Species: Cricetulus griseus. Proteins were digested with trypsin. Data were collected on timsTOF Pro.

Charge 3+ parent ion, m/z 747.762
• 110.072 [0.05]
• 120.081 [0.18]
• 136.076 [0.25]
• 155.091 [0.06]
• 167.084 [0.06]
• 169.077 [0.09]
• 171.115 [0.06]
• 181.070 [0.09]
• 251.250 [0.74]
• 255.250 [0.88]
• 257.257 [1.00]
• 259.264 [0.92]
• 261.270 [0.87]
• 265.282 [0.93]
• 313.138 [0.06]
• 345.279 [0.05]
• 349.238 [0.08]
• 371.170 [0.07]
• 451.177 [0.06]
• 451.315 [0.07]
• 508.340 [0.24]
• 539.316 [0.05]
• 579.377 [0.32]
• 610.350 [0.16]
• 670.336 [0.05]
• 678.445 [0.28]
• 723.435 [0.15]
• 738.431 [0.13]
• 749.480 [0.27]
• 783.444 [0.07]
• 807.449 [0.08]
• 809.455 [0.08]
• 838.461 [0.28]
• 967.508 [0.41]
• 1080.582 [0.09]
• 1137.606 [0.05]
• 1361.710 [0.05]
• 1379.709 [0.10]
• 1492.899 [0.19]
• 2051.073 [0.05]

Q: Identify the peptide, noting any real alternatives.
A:
1) [TMTpro]-FSAIDELGQNIAVAGK[TMTpro] 0.99

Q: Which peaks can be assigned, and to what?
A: 451.32: y(1) +K[TMTpro]; 508.34: y(2) +G; 579.38: y(3) +A; 678.45: y(4) +V; 749.48: y(5) +A; 539.32: b(2) +[TMTpro]-FS; 610.35: b(3) +A; 723.44: b(4) +I; 838.46: b(5) +D; 967.51: b(6) +E; 1080.58: b(7) +L; 1137.61: b(8) +G; 1379.71: b(10) +QN; 1361.71: b(10)-H2O; 120.08: F immonium

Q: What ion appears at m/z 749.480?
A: m/z 749.480 is assigned as y(5), that is, the last 5 residues (AVAGK), charge 1+.

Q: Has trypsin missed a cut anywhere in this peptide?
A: No site was missed.